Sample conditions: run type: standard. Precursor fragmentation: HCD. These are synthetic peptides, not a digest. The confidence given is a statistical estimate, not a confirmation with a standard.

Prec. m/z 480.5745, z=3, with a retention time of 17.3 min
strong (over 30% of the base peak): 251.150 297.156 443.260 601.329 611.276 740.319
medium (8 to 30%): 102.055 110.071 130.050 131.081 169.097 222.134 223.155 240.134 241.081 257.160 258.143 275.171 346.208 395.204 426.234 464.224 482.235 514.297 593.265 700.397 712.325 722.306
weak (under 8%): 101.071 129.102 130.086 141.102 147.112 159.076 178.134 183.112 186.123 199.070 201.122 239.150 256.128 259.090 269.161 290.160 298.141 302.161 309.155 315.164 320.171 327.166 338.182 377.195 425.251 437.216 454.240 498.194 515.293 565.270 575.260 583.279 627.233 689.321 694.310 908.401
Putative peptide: HLSGSEEVSAPAQK (confident, 99%)
Modifications: none
Precursor error: -2.5 ppm
Order taken from the database: H1-L2
Peaks accounted for: y4 443.26 | b2 251.15 | b7 740.32 | y6 601.33 | b6 611.28 | int PAQ 297.16 | a2 223.16 | y2-NH3 258.14 | H immonium 110.07 | b5-H2O 464.22 | E immonium 102.06 | y5 514.30 | b5 482.24 | y2 275.17 | b6-H2O 593.27 | y2-H2O 257.16 | int AP 169.10 | a7 712.33 | y3 346.21 | y7 700.40 | b7-H2O 722.31 | int APA 240.13 | int EE-H2O 241.08 | y4^2 222.13 | b4 395.20 | y4-NH3 426.23 | int SA-CO 131.08 | int AP-CO 141.10 | y1-H2O 129.10 | b3 338.18 | b12^2 583.28 | int LS-H2O 183.11 | int LS 201.12 | y1 147.11 | int SA 159.08 | b3-H2O 320.17 | y4-H2O 425.25 | b4-H2O 377.20 | int SAP 256.13 | int EE 259.09 | int SAPA 327.17 | a5 454.24 | y1-NH3 130.09 | Q immonium 101.07 | b9-H2O 908.40